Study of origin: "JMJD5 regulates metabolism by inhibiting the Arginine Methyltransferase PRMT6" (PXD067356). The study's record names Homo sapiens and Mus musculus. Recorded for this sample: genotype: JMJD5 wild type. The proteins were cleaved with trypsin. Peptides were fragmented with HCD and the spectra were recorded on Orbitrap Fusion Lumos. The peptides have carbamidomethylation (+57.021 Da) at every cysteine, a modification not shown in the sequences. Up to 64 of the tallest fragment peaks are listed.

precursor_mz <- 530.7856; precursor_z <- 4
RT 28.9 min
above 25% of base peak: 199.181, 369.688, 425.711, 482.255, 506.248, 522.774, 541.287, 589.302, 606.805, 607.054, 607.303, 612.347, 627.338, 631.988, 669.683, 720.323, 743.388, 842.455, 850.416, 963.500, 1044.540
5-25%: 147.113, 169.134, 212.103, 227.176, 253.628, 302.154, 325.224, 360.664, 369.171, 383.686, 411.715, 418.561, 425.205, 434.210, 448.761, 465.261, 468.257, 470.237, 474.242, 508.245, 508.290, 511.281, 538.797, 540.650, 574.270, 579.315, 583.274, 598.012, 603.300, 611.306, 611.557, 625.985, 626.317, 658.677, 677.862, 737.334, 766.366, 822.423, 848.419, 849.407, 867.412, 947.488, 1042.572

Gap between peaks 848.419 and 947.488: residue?
The residue matching the gap of 99.069 is valine (V), residue mass 99.068.

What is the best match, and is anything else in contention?
  LLQADREHLPVKPDTMEK (confidence 99%)

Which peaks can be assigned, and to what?
y16+++ (631.988), a2+ (199.181), y9++ (522.774), y6+ (720.323), y9+ (1044.540), y17+++ (669.683), b8++ (482.255), b8+ (963.500), y15+++ (589.302), y7+ (848.419), b2+ (227.176), y1+ (147.113), y4+ (508.245), y6++ (360.664), y10++ (579.315), b9++ (538.797), b17+++ (658.677), y16++++ (474.242), internal PVK (325.224), y8+ (947.488)